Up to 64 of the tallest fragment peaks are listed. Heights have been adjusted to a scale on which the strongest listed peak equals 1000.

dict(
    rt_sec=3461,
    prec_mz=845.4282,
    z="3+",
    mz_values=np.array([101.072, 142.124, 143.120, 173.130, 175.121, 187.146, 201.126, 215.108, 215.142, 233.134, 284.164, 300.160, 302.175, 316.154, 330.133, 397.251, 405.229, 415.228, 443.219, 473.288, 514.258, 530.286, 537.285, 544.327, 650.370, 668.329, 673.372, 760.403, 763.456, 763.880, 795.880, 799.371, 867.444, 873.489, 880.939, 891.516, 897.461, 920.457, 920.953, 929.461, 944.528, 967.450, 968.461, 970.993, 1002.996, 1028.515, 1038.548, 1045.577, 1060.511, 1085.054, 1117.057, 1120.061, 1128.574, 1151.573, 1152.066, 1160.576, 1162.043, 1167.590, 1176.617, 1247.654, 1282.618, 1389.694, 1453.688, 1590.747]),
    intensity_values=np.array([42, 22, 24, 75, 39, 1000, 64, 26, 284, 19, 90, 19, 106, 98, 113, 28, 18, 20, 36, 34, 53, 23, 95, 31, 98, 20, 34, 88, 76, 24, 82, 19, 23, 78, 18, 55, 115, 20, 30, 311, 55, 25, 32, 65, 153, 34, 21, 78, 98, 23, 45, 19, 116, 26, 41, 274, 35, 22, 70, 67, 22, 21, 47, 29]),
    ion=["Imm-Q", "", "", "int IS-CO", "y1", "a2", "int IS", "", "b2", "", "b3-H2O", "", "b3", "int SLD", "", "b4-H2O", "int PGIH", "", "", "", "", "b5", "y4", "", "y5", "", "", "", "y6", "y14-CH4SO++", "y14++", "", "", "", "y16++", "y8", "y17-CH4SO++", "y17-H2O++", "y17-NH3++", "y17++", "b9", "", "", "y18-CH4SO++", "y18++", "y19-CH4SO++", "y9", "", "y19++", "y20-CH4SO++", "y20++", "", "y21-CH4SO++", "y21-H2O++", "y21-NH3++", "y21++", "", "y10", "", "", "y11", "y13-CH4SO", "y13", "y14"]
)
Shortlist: {"TISLDFPGIHGNDEM(+15.99)GAIISQFR": "99%"}
Modifications: oxidation on M15
Chemical formula: C111H172N30O36S
Calculated mass: 2533.2271 Da
Mass error: +14.1 ppm
Matched intensity: 80%
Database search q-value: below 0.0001
Measured neutral mass: 2533.263 Da
Order not shown by the fragments: T1-I2, G8-I9, G11-N12, G16-A17, S20-F22
Probable second peptide in the scan: DVDIAMTALSEAGIQR (2+, m/z 845.44): b3 330.133, b4 443.219, y4 473.288, b5 514.258, y5 544.327, y6 673.372, y7 760.403, y8 873.489, y10 1045.577, y11 1176.617, y12 1247.654

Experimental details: Recorded for this sample: material: bacterial cells; medium: meat simulation medium; time: exponential growth phase. The proteins were cleaved with trypsin. Instrument = Q Exactive HF-X; fragmentation = HCD.